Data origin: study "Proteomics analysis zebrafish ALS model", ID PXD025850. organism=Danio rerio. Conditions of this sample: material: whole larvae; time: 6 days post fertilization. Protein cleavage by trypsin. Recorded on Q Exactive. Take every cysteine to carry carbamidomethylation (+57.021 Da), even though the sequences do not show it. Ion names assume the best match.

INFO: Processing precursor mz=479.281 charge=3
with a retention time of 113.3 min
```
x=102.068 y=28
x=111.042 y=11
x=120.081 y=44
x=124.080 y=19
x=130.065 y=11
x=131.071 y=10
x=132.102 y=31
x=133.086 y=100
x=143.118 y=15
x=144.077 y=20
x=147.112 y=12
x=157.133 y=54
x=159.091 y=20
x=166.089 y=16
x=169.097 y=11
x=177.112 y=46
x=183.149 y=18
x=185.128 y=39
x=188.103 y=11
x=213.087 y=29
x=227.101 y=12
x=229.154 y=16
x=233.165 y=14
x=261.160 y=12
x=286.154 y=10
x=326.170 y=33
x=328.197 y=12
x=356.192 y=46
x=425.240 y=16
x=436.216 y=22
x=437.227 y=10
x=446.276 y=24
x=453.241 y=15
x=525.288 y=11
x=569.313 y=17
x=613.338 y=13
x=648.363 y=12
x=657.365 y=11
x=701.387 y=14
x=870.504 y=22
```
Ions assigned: y(1) (147.11); y(3) (446.28); y(7) (870.50); b(2) (185.13); b(4) (356.19); b(5) (453.24); b(5)-NH3 (436.22); a(2) (157.13); a(4) (328.20); int. LPD (326.17); int. PDIV (425.24); immonium W (159.09)
Best candidate: AIGNPLPDIVWLK - 0.99
Molecular formula: C69H110N16O17; Intensity explained: 35%; Bond coverage: 6 of 12; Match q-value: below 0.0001; Precursor neutral mass: 1434.821 Da; Stretches of unproven order: A1-I2, G3-N4, P7-V10, W11-L12